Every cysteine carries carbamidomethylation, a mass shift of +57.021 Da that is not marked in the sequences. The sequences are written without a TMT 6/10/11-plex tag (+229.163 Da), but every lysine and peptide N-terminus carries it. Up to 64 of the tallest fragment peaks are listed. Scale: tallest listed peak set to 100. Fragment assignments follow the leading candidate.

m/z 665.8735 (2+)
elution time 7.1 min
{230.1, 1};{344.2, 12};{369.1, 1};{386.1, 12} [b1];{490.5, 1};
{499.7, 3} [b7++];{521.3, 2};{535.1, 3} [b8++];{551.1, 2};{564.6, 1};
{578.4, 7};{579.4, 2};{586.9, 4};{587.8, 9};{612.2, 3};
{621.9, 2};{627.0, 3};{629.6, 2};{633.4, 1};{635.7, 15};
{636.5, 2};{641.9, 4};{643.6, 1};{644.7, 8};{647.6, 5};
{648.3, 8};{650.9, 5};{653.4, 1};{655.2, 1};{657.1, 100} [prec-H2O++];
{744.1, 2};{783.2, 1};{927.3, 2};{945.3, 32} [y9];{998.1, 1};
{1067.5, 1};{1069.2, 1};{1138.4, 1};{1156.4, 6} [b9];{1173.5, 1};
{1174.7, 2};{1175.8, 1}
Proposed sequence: RPSNVSQASR - 0.90
Elemental formula: C51[13C]4H96N19[15N]O18; Calculated monoisotopic mass: 1329.7316 Da; Explained intensity: 58%; Bond coverage: 4 of 9; Precursor neutral mass: 1329.732 Da; Residues the ladder does not order: P2-Q7

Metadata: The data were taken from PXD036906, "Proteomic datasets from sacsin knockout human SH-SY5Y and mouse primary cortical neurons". The specimen is from Mus musculus. Protease used: trypsin. Spectra were acquired by CID fragmentation. Fragment m/z values are accurate only to about 0.5.